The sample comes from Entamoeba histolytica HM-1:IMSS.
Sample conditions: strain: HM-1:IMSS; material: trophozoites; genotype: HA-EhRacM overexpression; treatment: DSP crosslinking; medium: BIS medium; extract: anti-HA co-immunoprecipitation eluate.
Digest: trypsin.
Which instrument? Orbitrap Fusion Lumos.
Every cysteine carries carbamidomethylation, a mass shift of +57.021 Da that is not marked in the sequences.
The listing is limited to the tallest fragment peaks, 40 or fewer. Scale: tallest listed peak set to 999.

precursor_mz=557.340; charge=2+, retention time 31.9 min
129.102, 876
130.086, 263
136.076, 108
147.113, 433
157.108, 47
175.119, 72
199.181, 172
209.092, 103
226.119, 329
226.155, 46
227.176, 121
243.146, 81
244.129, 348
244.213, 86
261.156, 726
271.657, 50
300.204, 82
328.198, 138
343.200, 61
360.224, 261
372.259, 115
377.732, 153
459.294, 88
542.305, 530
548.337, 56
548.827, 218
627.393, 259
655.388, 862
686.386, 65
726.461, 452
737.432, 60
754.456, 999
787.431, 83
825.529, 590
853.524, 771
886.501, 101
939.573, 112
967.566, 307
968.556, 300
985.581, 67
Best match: RTVGQIVVNK
Match probability: 99%
Not ruled out: none
Chemical formula: C48H88N16O14 | Monoisotopic mass: 1112.6666 Da | Cleavages seen: 5 of 9 | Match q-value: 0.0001 | Observed mass: 1112.665 Da | Order taken from the database: R1-Q5
Ion assignments:
y1-H2O: 129.102
y1-NH3: 130.086
y1: 147.113
y2-H2O: 243.146
y2-NH3: 244.129
y2: 261.156
b5 2+: 271.657
b6 2+: 328.198
y3-NH3: 343.200
y3: 360.224
b7 2+: 377.732
y4: 459.294
b5: 542.305
precursor-H2O 2+: 548.337
precursor-NH3 2+: 548.827
a6: 627.393
b6: 655.388
a7: 726.461
b7-NH3: 737.432
b7: 754.456
a8: 825.529
b8: 853.524
a9: 939.573
b9: 967.566